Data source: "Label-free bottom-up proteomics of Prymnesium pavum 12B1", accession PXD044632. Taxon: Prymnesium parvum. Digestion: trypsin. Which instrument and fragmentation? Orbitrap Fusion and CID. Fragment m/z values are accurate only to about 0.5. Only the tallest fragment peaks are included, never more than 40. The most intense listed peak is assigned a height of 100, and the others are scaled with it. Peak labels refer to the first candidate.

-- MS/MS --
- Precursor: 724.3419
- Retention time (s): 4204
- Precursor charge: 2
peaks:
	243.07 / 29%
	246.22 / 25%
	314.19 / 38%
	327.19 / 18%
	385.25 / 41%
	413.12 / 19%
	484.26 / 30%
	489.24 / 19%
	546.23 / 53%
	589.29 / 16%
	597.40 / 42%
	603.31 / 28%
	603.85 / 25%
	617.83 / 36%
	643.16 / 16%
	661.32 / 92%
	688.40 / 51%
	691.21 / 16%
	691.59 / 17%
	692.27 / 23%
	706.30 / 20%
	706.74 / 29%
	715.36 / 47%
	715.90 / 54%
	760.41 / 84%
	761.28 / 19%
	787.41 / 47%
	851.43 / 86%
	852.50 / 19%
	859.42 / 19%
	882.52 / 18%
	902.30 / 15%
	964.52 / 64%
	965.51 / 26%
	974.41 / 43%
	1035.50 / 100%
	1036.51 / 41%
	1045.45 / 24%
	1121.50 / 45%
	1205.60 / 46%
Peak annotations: 246.22 y2, 327.19 b4, 489.24 y4, 546.23 y5, 589.29 b6, 617.83 y11^2, 661.32 y6, 688.40 b7, 715.36 precursor-18^2, 760.41 y7, 761.28 y7 M+1, 787.41 b8, 859.42 y8, 902.30 b9, 974.41 y9, 1121.50 y10
Proposed sequence: GGVIM(ox)DVVDGDQAR (confidence 0.99)
Modifications: oxidation on M5 | Monoisotopic mass: 1446.6773 Da | Precursor mass error: -5.6 ppm | Matched intensity: 43% | Bonds covered: 9 of 13 | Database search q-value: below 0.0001 | Protein: pyridoxal 5'-phosphate synthase (glutamine hydrolyzing) (AB1Y20_006409, A0AB34J3V0) | Residues: 286-299 | Species: Prymnesium parvum | Neutral mass: 1446.669 Da | Residues the ladder does not order: G1-V3, D11-Q12, A13-R14